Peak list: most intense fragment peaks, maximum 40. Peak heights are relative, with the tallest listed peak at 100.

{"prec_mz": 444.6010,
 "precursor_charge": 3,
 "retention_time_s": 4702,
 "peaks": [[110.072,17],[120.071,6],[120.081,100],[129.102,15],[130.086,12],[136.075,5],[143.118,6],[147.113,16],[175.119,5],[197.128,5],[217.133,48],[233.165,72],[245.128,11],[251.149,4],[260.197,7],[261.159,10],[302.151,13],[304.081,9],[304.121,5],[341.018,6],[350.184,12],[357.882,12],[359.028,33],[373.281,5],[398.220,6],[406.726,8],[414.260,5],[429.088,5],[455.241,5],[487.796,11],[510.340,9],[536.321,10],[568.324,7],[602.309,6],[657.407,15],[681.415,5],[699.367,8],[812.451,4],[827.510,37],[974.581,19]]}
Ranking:
  LFPFGIFHLLK (0.99)
Modified residues: none
Molecular formula: C70H102N14O12
Calculated mass: 1330.7802 Da
Explained intensity: 77%
Bonds covered: 8 of 10
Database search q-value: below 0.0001
Precursor neutral mass: 1330.781 Da
Order not fixed by the main ion series: L1-F2, G5-I6
Peak identities: 110.072 [imm. H], 120.081 [imm. F], 129.102 [y1-H2O], 130.086 [y1-NH3], 147.113 [y1], 217.133 [int. FP-CO], 233.165 [a2], 245.128 [int. FP], 251.149 [int. HL], 260.197 [y2], 261.159 [b2], 302.151 [int. PFG], 357.882 [y9^3], 373.281 [y3], 398.220 [int. IFH], 414.260 [y7^2], 455.241 [int. GIFH], 487.796 [y8^2], 510.340 [y4], 536.321 [y9^2], 657.407 [y5], 827.510 [y7], 974.581 [y8]

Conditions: Sample organism: Maribacter sp. MAR_2009_72. Recorded for this sample: strain: MAR_2009_72 (DSM 29384); material: cells; medium: HaHa_100V with 0.3 g/L casamino acids; treatment: galactose; dose: 2 g/L; time: harvest at OD600 0.25. Proteolytic enzyme: trypsin. Fragment spectra were generated by HCD and measured on Q Exactive HF.